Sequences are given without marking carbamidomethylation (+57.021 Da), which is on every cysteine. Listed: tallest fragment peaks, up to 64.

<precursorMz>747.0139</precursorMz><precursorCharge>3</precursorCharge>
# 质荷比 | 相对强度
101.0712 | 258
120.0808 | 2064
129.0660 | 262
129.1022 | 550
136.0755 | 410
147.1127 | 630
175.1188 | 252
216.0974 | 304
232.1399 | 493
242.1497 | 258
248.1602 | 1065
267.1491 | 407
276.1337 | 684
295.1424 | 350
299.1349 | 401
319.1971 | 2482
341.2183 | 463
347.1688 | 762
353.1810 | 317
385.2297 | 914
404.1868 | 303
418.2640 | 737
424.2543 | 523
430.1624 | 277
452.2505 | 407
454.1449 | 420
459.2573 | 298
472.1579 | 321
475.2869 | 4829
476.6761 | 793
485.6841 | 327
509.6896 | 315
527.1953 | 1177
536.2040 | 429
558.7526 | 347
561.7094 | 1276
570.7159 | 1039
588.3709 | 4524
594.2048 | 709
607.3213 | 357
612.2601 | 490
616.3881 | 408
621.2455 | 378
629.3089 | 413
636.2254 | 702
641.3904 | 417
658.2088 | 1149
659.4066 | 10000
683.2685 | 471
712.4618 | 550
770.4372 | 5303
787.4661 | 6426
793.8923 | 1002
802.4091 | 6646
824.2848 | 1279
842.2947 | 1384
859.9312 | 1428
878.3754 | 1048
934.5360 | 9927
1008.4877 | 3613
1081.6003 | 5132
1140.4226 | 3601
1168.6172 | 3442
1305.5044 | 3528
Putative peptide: AGSTGM(ox)DPSQTSFFQALGVATK + a sodium ion in place of a proton (+21.982 Da) (site open) 90%
Protein: 60S acidic ribosomal protein P0 (PPAR00522_LOCUS22097, A0A7S0YXH1); Observed mass: 2238.020 Da
Peak identities: y7+ (659.4066), y9+ (934.5360), y8+ (787.4661), y8-NH3+ (770.4372), y10+ (1081.6003), y5+ (475.2869), y6+ (588.3709), b12-H2O+ (1140.4226), b13+ (1305.5044), y3+ (319.1971), imm. F (120.0808), b9+ (842.2947), b9-H2O+ (824.2848), b7+ (658.2088), y2+ (248.1602), y8-H2O++ (385.2297), internal FQA (347.1688), y4+ (418.2640), internal FQ (276.1337), y1+ (147.1127), y1-H2O+ (129.1022), internal ALGV (341.2183), y7-H2O+ (641.3904), internal FF-CO (267.1491), b4-H2O+ (299.1349), internal FF (295.1424), b3+ (216.0974), y9-NH3++ (459.2573), b2+ (129.0660), internal ALG (242.1497), a2+ (101.0712)

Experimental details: Source species: Polytomella sp. SAG 198.80. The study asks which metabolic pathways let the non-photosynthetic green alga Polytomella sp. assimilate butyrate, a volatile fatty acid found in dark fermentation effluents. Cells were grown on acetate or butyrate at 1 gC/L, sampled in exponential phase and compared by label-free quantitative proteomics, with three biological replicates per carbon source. Recorded for this sample: strain: SAG 198.80; material: cells; medium: HBP medium with butyrate (1 gC/L); time: exponential growth phase. For digestion, trypsin was used. MS instrument: Q Exactive HF.